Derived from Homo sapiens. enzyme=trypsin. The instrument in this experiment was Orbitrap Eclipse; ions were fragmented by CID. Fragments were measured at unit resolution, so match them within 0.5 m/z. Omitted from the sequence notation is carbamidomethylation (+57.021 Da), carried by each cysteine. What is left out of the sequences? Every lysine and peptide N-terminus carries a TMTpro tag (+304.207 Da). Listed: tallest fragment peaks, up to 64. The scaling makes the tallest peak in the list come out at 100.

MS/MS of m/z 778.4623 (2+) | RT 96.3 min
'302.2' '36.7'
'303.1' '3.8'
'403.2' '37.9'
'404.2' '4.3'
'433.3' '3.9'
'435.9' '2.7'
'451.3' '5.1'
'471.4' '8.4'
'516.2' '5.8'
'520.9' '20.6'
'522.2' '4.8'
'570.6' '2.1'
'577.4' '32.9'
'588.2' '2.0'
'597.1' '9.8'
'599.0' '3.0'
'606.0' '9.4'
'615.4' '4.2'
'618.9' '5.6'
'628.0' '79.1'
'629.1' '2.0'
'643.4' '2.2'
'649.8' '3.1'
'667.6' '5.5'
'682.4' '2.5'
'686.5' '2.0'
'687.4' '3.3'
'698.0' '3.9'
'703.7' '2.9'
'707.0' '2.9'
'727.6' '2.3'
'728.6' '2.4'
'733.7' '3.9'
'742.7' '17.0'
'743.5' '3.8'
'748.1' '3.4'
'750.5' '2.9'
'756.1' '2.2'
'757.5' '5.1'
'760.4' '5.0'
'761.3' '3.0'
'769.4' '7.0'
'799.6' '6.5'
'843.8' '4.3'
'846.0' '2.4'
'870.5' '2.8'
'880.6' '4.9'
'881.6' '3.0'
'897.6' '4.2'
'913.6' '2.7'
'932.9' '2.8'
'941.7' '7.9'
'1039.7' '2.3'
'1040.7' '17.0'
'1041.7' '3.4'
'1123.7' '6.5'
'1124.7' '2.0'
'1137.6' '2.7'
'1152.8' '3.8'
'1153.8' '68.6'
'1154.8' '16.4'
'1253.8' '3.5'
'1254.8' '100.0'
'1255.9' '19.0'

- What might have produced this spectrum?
  1) QPIGVAAVITPW (0.99)

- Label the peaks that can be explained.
  302.2 y(2) | 403.2 y(3) | 404.2 y(3) 13C | 433.3 b(1) | 516.2 y(4) | 643.4 b(3) | 682.4 b(4)-H2O | 686.5 y(6) | 757.5 y(7) | 799.6 b(5) | 870.5 b(6) | 913.6 y(9) | 941.7 b(7) | 1040.7 b(8) | 1041.7 b(8) 13C | 1123.7 y(11) | 1124.7 y(11) 13C | 1153.8 b(9) | 1154.8 b(9) 13C | 1254.8 b(10) | 1255.9 b(10) 13C